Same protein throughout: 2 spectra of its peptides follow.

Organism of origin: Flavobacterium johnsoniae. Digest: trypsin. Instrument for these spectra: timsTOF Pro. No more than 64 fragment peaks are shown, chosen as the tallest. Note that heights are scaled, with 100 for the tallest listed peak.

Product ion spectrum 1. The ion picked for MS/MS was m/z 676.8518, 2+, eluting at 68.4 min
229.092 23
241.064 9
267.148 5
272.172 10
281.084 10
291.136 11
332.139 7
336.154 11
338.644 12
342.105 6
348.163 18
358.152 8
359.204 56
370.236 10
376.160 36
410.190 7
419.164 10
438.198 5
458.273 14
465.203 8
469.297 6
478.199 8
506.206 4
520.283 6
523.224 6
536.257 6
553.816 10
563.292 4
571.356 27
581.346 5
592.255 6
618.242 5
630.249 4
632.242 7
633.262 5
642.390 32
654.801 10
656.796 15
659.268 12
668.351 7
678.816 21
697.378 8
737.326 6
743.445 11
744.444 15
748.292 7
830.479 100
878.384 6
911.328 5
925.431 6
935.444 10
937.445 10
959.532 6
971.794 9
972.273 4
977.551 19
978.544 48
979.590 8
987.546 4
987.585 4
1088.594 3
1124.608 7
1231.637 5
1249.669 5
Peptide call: NNFFSTALVSPR
Confidence in the match: 0.99
Ion assignments: 830.48 (y(8)+), 359.20 (y(3)+), 376.16 (b(3)+), 642.39 (y(6)+), 571.36 (y(5)+), 229.09 (b(2)+), 977.55 (y(9)+), 348.16 (a(3)+), 458.27 (y(4)+), 336.15 (int. FST), 743.45 (y(7)+), 272.17 (y(2)+), 358.15 (b(3)-H2O+), 668.35 (precursor-NH3++), 1124.61 (y(10)+), 959.53 (y(9)-H2O+), 523.22 (b(4)+), 592.26 (b(5)-H2O+), 506.21 (b(4)-NH3+)

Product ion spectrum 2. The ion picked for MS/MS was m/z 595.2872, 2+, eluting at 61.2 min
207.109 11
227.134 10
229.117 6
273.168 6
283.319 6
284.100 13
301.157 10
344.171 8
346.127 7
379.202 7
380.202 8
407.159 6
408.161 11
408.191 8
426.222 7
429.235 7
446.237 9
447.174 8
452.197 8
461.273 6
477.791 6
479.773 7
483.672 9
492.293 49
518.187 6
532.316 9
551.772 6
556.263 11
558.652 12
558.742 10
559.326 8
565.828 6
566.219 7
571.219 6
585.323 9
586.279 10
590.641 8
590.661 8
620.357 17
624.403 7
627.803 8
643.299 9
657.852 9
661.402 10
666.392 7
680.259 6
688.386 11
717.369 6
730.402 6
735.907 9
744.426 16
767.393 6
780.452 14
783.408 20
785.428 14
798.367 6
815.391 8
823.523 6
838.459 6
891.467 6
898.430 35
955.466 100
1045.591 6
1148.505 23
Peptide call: SFGDYQIGFR
Confidence in the match: 0.99
Ion assignments: 955.47 (y(8)+), 492.29 (y(4)+), 898.43 (y(7)+), 783.41 (y(6)+), 620.36 (y(5)+), 207.11 (a(2)+), 586.28 (precursor-H2O++), 379.20 (y(3)+), 551.77 (y(9)++), 680.26 (b(6)-H2O+), 407.16 (b(4)+)

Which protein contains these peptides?
TonB-dependent transporter Oar-like beta-barrel domain-containing protein (Fjoh_3920, A5FCY5).

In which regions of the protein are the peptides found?
SFGDYQIGFR (276-285), NNFFSTALVSPR (620-631).

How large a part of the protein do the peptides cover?
Sequence coverage is 2% (22 of 1071 residues).